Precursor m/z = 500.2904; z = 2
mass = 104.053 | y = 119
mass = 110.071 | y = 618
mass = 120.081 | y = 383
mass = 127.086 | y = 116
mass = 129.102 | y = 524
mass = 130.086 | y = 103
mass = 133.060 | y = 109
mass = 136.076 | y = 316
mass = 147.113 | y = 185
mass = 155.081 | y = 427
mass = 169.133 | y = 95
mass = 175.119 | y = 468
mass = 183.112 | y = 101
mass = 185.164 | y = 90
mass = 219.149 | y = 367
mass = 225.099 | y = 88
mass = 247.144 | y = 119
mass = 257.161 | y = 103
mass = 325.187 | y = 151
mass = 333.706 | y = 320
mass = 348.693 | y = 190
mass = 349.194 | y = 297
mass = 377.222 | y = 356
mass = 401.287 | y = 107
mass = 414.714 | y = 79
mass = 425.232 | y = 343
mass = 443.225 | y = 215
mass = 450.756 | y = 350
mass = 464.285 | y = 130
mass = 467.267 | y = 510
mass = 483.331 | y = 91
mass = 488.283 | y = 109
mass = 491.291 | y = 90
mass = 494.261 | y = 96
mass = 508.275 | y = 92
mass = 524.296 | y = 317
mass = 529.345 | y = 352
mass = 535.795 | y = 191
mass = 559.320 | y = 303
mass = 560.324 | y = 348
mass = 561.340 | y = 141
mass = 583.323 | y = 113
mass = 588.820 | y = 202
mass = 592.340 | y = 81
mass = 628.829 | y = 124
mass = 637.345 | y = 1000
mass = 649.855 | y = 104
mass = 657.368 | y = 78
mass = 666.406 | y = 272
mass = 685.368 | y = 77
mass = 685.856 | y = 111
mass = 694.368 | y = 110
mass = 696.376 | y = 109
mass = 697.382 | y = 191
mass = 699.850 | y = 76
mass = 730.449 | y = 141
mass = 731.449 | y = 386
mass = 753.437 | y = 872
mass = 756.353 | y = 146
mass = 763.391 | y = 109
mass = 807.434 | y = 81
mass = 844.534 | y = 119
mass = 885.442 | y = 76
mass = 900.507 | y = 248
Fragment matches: 110.071: imm. H | 120.081: imm. F | 175.119: y1 | 219.149: a2 | 247.144: b2 | 333.706: y5(2+) | 377.222: y6(2+) | 401.287: y3 | 450.756: y7(2+) | 529.345: y4 | 666.406: y5 | 694.368: b6-H2O | 753.437: y6 | 900.507: y7
Proposed peptides:
- VFSHQLLR, 99%
Modifications: none; Precursor mass error: +0.1 ppm; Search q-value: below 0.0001; From protein: Magnesium transport protein CorA (Amuc_1204, B2URE4); Protein positions: 116-123; Taxon: Akkermansia muciniphila; Neutral mass: 998.566 Da; Order not shown by the fragments: none

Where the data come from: Taxon: Akkermansia muciniphila ATCC BAA-835. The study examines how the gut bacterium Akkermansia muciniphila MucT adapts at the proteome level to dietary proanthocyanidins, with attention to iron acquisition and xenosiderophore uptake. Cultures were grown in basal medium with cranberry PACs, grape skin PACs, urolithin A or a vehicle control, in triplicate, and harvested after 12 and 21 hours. Cell pellets lysed by sonication in Tris buffer, proteins reduced, alkylated and trypsin digested; peptides analysed by nanoLC-MS/MS on an nLC1000 with an Orbitrap Exploris 480. Digestion: trypsin. Fragmentation: HCD; instrument: Orbitrap Exploris 480.